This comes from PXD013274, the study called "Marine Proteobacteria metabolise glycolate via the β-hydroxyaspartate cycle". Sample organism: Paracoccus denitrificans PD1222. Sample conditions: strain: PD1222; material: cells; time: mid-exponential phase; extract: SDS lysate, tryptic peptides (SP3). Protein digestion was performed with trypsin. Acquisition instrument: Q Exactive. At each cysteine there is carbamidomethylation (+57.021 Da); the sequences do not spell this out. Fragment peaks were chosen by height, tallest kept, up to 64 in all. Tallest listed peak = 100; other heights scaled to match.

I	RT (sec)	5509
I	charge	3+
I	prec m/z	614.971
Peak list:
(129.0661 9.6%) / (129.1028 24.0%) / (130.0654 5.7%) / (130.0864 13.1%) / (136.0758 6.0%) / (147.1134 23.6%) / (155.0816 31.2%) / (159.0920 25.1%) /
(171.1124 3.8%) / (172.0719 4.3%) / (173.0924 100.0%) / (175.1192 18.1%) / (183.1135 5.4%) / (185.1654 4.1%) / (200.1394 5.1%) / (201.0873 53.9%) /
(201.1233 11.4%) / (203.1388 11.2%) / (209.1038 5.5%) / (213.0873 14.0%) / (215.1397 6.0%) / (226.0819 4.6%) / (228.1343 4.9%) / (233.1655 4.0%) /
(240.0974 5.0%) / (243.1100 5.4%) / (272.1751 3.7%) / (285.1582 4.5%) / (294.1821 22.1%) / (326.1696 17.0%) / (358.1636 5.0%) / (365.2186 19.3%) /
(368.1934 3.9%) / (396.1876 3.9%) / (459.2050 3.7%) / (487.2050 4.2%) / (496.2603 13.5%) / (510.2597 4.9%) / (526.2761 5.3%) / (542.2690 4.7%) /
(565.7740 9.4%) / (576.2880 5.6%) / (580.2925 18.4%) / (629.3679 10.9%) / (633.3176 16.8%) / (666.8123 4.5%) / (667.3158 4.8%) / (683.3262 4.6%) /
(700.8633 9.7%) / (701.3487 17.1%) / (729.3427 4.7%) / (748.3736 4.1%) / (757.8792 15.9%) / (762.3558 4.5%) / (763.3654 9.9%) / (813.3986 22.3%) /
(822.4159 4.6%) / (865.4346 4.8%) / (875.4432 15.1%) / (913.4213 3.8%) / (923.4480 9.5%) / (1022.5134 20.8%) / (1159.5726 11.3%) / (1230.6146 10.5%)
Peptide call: AEQNGIAHFLEHMAFK (confidence 99%)
PTMs: none | Calculated mass: 1841.8883 Da | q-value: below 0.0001 | Source protein: Peptidase M16 domain protein (Pden_4314, A1BA34) | Observed mass: 1841.891 Da
Annotation: 147.1134 -> y1 +K | 294.1821 -> y2 +F | 365.2186 -> y3 +A | 183.1135 -> y3²⁺ | 496.2603 -> y4 +M | 633.3176 -> y5 +H | 762.3558 -> y6 +E | 875.4432 -> y7 +L | 1022.5134 -> y8 +F | 1159.5726 -> y9 +H | 580.2925 -> y9²⁺ | 1230.6146 -> y10 +A | 700.8633 -> y12²⁺ +GI | 757.8792 -> y13²⁺ +N | 201.0873 -> b2 +AE | 129.1028 -> y1-H2O | 130.0864 -> y1-NH3 | 813.3986 -> y14-NH3²⁺ | 173.0924 -> a2 | 171.1124 -> GI internal | 172.0719 -> NG internal | 209.1038 -> AH internal | 243.1100 -> QN internal | 285.1582 -> NGI internal